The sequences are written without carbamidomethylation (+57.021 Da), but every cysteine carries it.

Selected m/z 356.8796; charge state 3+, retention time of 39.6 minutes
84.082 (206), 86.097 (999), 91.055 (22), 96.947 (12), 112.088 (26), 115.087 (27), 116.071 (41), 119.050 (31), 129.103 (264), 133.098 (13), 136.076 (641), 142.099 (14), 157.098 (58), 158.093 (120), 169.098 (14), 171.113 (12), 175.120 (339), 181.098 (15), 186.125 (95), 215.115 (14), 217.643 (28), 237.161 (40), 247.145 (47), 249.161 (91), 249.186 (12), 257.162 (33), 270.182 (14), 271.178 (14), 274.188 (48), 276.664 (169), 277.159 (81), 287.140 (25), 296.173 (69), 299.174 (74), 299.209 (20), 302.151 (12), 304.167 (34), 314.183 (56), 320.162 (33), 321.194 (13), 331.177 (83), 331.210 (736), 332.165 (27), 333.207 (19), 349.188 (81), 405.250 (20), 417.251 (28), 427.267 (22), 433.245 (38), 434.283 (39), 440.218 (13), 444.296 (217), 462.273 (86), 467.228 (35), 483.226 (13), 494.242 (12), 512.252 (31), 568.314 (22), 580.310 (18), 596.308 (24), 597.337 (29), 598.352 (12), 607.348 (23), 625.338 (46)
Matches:
1) GKYLYIGVR (99%)
PTMs: none | Precursor error: +3.9 ppm | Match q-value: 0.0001 | Order not shown by the fragments: G1-K2
Peak assignments:
84.082 → Imm-K-NH3
86.097 → Imm-L/I
112.088 → Imm-R-NH3
129.103 → internal-GV-CO
136.076 → Imm-Y
157.098 → internal-GV
158.093 → y1-NH3
169.098 → b2-NH3
171.113 → internal-IG
175.120 → y1
186.125 → b2
257.162 → y2-NH3
270.182 → internal-IGV
274.188 → y2
304.167 → b5-H2O²⁺
314.183 → y3-NH3
321.194 → a3
331.177 → b3-H2O
331.210 → y3
332.165 → b3-NH3
349.188 → b3
405.250 → internal-KYL
427.267 → y4-NH3
433.245 → internal-YIGV
440.218 → internal-YLY
444.296 → y4
462.273 → b4
568.314 → internal-KYLY
625.338 → b5

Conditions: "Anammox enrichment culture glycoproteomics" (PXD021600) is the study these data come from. Organisms in this study: Candidatus Kuenenia stuttgartensis and Candidatus Brocadia sapporoensis. Experimental condition: material: enrichment culture biomass. Digestion was done with trypsin. MS2 spectra: HCD, acquired on Q Exactive.